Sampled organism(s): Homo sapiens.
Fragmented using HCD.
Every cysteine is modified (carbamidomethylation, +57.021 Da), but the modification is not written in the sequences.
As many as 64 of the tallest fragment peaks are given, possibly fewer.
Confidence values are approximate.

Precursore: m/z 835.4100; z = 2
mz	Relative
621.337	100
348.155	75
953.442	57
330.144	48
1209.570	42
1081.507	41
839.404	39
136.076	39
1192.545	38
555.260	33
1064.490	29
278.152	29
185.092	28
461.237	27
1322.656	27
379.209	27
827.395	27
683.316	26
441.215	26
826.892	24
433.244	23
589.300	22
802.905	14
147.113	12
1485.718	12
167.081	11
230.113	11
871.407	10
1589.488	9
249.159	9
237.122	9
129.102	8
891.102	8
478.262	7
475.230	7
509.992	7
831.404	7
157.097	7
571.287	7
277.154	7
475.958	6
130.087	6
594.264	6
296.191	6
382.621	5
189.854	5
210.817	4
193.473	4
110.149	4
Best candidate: PSYLQQNGVQNYMK [very likely]
Intensity explained: 77%; Bonds covered: 11 of 13; Protein match: Cullin-5 (CUL5, Q93034); Location: 219-232; Organism: Homo sapiens; Precursor neutral mass: 1668.805 Da
What each peak is: 129.10 [y(1)-18] | 130.09 [y(1)-17] | 136.08 [imm Y] | 147.11 [y(1)] | 157.10 [a(2)] | 167.08 [b(2)-18] | 185.09 [b(2)] | 249.16 [internal-YL-28] | 277.15 [internal-YL] | 278.15 [y(2)] | 330.14 [b(3)-18] | 348.16 [b(3)] | 433.24 [a(4)] | 441.22 [y(3)] | 461.24 [b(4)] | 555.26 [y(4)] | 571.29 [b(5)-18] | 589.30 [b(5)] | 683.32 [y(5)] | 826.89 [p-17(2+)] | 827.40 [p-17(2+) isotope] | 831.40 [b(7)] | 839.40 [y(7)] | 871.41 [b(8)-17] | 953.44 [y(8)] | 1064.49 [y(9)-17] | 1081.51 [y(9)] | 1192.55 [y(10)-17] | 1209.57 [y(10)] | 1322.66 [y(11)] | 1485.72 [y(12)]